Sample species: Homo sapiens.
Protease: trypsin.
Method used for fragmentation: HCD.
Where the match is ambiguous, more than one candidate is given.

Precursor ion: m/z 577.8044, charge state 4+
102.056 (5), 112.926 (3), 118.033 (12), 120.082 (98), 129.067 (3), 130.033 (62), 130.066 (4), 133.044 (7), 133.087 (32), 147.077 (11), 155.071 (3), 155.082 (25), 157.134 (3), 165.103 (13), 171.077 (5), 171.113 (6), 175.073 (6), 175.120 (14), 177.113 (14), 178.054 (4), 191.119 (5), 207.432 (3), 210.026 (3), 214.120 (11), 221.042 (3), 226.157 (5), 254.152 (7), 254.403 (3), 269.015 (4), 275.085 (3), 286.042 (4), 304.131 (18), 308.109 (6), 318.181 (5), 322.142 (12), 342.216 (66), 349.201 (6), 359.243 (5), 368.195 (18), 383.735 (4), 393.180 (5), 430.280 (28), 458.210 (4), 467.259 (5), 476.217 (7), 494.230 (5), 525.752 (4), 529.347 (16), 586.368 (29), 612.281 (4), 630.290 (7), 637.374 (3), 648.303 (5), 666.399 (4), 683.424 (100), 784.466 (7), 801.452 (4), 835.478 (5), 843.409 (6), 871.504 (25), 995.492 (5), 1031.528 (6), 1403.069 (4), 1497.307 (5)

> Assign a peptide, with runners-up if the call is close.
SSFATPGVNVGLFC[+57.0215]STPGVALAR, almost certain

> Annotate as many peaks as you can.
120.082 Imm-F | 133.044 Imm-C(cam) | 147.077 a2 | 155.082 internal PG | 171.113 internal GL | 175.073 b2 | 175.120 y1 | 214.120 internal VN | 254.152 internal PGV | 304.131 b3-H2O | 308.109 internal FC[+57.0215] | 318.181 internal GLF | 322.142 b3 | 342.216 y7^2+ | 359.243 y3 | 368.195 internal PGVN | 383.735 y8-H2O^2+ | 393.180 b4 | 430.280 y4 | 476.217 b5-H2O | 494.230 b5 | 529.347 y5 | 586.368 y6 | 630.290 b7-H2O | 648.303 b7 | 666.399 y7-NH3 | 683.424 y7 | 784.466 y8 | 843.409 b9-H2O | 871.504 y9 | 1031.528 y10

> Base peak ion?
m/z 683.424 is due to y7, that is, the last 7 residues (PGVALAR), charge 1+.

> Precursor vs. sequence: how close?
theoretical_mz=577.7993; error=+8.8 ppm.

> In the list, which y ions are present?
y1, y3, y4, y5, y6, y7, y8, y9 and y10.

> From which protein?
Enoyl-CoA hydratase domain-containing protein 3, mitochondrial (ECHDC3, Q96DC8), residues 170 to 192.